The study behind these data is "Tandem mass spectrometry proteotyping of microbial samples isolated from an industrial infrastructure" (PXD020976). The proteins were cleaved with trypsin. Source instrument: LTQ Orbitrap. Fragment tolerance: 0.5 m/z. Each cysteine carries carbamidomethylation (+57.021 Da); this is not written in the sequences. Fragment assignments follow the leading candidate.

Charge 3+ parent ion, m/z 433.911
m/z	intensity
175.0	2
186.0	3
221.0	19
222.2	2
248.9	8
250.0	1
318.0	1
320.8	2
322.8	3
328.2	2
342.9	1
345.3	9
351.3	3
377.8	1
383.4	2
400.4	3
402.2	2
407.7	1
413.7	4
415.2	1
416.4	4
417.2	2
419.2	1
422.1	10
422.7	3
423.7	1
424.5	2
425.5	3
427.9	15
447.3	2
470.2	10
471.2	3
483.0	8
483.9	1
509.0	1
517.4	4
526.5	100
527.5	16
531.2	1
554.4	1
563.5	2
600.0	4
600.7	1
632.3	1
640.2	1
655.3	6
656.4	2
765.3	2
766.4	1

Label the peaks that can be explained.
y9++ at 526.5, a2 at 221.0, prec-H2O+++ at 427.9, y9-H2O+++ at 345.3, b2 at 248.9, y8++ at 483.0, y10++ at 600.0, y10+++ at 400.4, y6 at 765.3, b10++ at 563.5, y7++ at 447.3, y6 isotope at 766.4

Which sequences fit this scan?
1) TFSAKPHEVKR (confidence 99%)

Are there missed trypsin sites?
Cleavage did not occur after K10; the total is 1.

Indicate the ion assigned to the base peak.
That's y9++ at m/z 526.5, in other words the last 9 residues (SAKPHEVKR), charge 2+.

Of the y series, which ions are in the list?
y6, y7, y8, y9 and y10.